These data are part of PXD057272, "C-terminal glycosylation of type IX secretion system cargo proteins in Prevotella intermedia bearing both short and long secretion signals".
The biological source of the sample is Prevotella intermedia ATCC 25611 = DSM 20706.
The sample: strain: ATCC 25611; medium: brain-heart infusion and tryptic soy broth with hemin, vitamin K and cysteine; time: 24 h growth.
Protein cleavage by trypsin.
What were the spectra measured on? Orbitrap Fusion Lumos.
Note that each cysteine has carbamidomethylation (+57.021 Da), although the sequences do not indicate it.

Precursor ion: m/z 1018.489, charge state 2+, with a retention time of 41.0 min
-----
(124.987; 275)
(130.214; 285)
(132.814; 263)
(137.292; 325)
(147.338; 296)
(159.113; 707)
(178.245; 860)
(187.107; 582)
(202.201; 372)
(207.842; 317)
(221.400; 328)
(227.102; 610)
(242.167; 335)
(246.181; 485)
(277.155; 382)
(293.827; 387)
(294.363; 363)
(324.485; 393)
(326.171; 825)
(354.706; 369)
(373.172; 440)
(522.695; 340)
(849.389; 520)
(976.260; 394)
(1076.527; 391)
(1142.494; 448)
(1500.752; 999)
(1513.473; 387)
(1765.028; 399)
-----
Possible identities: {"SVEGYPEVVNITDNSADVK": "90%"}
Formula: C87H138N22O34; Calculated mass: 2034.9746 Da; Share of listed intensity explained: 38%; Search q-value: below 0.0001; Neutral mass: 2034.963 Da; Stretches of unproven order: S1-V2, E3-G4, P6-V9, N10-I11, T12-D17, V18-K19
Peak labels:
y14	1500.752
internal-PEV	326.171
a2	159.113
b2	187.107
y8	849.389
y2	246.181
b4	373.172
y10	1076.527